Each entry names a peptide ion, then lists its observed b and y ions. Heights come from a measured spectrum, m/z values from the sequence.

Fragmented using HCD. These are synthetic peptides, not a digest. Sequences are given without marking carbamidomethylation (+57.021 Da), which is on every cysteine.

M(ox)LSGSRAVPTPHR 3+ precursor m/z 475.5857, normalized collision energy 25
(175.119,3%) = y1;(205.119,2%) = y3²⁺;
(261.127,12%) = b2;(304.169,12%) = y5²⁺;
(324.660,1%) = b6²⁺;(348.159,2%) = b3;
(360.179,10%) = b7²⁺;(409.231,11%) = y3;
(409.713,15%) = b8²⁺;(458.239,1%) = b9²⁺;
(508.763,1%) = b10²⁺;(510.278,3%) = y4;
(510.789,2%) = y9²⁺;(539.299,17%) = y10²⁺;
(557.290,1%) = b11²⁺;(582.815,100%) = y11²⁺;
(607.331,36%) = y5;(639.357,14%) = y12²⁺;
(719.350,5%) = b7;(818.419,7%) = b8

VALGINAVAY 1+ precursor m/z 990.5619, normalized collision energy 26
(171.113,2%) = b2;(182.081,1%) = y1;
(253.118,2%) = y2;(284.197,4%) = b3;
(341.218,21%) = b4;(352.187,3%) = y3;
(454.302,21%) = b5;(537.267,7%) = y5;
(568.345,33%) = b6;(639.382,100%) = b7;
(650.351,5%) = y6;(707.372,2%) = y7;
(738.451,66%) = b8;(809.488,32%) = b9;
(820.456,10%) = y8;(891.493,1%) = y9

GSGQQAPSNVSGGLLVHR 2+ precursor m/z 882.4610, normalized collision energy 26
(175.119,13%) = y1;(312.178,18%) = y2;
(330.141,6%) = b4;(411.246,9%) = y3;
(458.199,5%) = b5;(529.237,19%) = b6;
(717.894,5%) = y14²⁺;(751.457,7%) = y7;
(810.434,6%) = y16²⁺;(838.489,18%) = y8;
(1138.633,6%) = y11;(1235.686,100%) = y12;
(1306.723,21%) = y13;(1434.781,6%) = y14

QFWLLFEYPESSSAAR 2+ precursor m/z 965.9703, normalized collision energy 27
(175.119,3%) = y1;(276.134,13%) = b2;
(462.214,31%) = b3;(575.298,23%) = b4;
(578.289,4%) = y6;(688.382,12%) = b5;
(804.385,78%) = y8;(835.450,4%) = b6;
(964.493,4%) = b7;(967.448,65%) = y9;
(1096.491,49%) = y10;(1127.556,5%) = b8;
(1243.559,100%) = y11;(1356.643,62%) = y12;
(1469.727,24%) = y13;(1655.806,12%) = y14

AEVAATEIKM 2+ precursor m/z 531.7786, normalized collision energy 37
(150.058,4%) = y1;(201.087,100%) = b2;
(278.153,42%) = y2;(300.155,19%) = b3;
(311.167,1%) = y5²⁺;(371.193,4%) = b4;
(391.237,15%) = y3;(442.230,2%) = b5;
(520.280,5%) = y4;(621.328,12%) = y5;
(692.365,16%) = y6;(763.402,25%) = y7;
(862.470,11%) = y8

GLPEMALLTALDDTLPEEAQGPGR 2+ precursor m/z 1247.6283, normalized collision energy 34
(175.119,17%) = y1;(329.193,17%) = y3;
(386.215,34%) = y4;(514.273,27%) = y5;
(585.310,30%) = y6;(599.286,27%) = b6;
(712.370,31%) = b7;(714.353,16%) = y7;
(825.454,11%) = b8;(940.448,100%) = y9;
(1053.532,24%) = y10;(1154.580,23%) = y11;
(1269.607,27%) = y12;(1384.634,34%) = y13;
(1497.718,51%) = y14;(1568.755,36%) = y15;
(1669.803,55%) = y16;(1782.887,15%) = y17

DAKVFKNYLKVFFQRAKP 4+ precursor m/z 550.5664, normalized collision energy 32
(116.071,100%) = y1;(187.071,11%) = b2;
(315.166,11%) = b3;(345.203,2%) = b6²⁺;
(402.224,5%) = b7²⁺;(414.235,27%) = b4;
(447.253,7%) = y7²⁺;(466.275,3%) = y11³⁺;
(471.304,3%) = y4;(483.756,4%) = b8²⁺;
(496.787,15%) = y8²⁺;(546.987,8%) = y13³⁺;
(560.835,33%) = y9²⁺;(596.010,25%) = y14³⁺;
(599.362,9%) = y5;(604.345,5%) = b10²⁺;
(617.377,14%) = y10²⁺;(629.033,26%) = y15³⁺;
(653.880,6%) = b11²⁺;(671.731,16%) = y16³⁺;
(689.398,6%) = b6;(695.398,31%) = b17³⁺;
(695.410,31%) = y17³⁺;(698.909,26%) = y11²⁺;
(727.414,3%) = b12²⁺;(746.431,9%) = y6;
(755.930,15%) = y12²⁺;(819.978,10%) = y13²⁺;
(893.499,24%) = y7;(893.512,24%) = y14²⁺;
(992.568,8%) = y8

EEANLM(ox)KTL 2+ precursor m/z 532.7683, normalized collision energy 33
(132.102,86%) = y1;(233.150,53%) = y2;
(259.092,92%) = b2;(330.130,11%) = b3;
(361.245,100%) = y3;(508.280,89%) = y4;
(557.257,18%) = b5;(621.364,52%) = y5;
(735.407,42%) = y6;(806.444,63%) = y7;
(933.435,10%) = b8

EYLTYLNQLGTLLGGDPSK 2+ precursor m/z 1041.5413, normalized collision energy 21
(147.113,5%) = y1;(234.145,2%) = y2;
(293.113,26%) = b2;(331.198,72%) = y3;
(406.197,20%) = b3;(446.225,13%) = y4;
(503.246,20%) = y5;(507.245,28%) = b4;
(560.267,99%) = y6;(650.349,1%) = y13²⁺;
(670.308,25%) = b5;(673.352,45%) = y7;
(706.891,2%) = y14²⁺;(783.392,32%) = b6;
(786.436,22%) = y8;(788.422,9%) = y15²⁺;
(838.946,24%) = y16²⁺;(887.483,23%) = y9;
(895.488,22%) = y17²⁺;(897.435,10%) = b7;
(944.505,100%) = y10;(977.020,2%) = y18²⁺;
(1025.494,22%) = b8;(1057.589,49%) = y11;
(1138.578,28%) = b9;(1185.647,23%) = y12;
(1195.599,6%) = b10;(1296.647,4%) = b11;
(1299.690,63%) = y13;(1409.731,6%) = b12;
(1412.774,39%) = y14;(1522.815,11%) = b13;
(1575.838,22%) = y15;(1579.837,2%) = b14;
(1636.858,1%) = b15;(1676.885,12%) = y16;
(1751.885,8%) = b16;(1789.969,1%) = y17;
(1935.970,1%) = b18

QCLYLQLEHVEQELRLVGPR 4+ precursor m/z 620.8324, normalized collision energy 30
(175.119,7%) = y1;(289.096,12%) = b2;
(405.769,27%) = y7²⁺;(478.272,19%) = y12³⁺;
(521.286,6%) = y13³⁺;(558.981,27%) = y14³⁺;
(598.841,26%) = y10²⁺;(601.667,24%) = y15³⁺;
(639.362,100%) = y16³⁺;(648.375,21%) = y11²⁺;
(693.716,98%) = y17³⁺;(716.905,35%) = y12²⁺;
(731.411,70%) = y18³⁺;(781.426,27%) = y13²⁺;
(784.755,11%) = y19³⁺;(837.968,26%) = y14²⁺;
(901.997,14%) = y15²⁺

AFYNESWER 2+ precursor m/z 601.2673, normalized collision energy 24
(175.119,8%) = y1;(219.113,44%) = b2;
(304.162,9%) = y2;(382.176,8%) = b3;
(490.241,13%) = y3;(492.215,38%) = y7²⁺;
(496.219,3%) = b4;(565.749,16%) = y8²⁺;
(577.273,34%) = y4;(625.262,6%) = b5;
(706.315,27%) = y5;(712.294,2%) = b6;
(820.358,62%) = y6;(983.422,100%) = y7;
(1027.416,1%) = b8;(1130.490,2%) = y8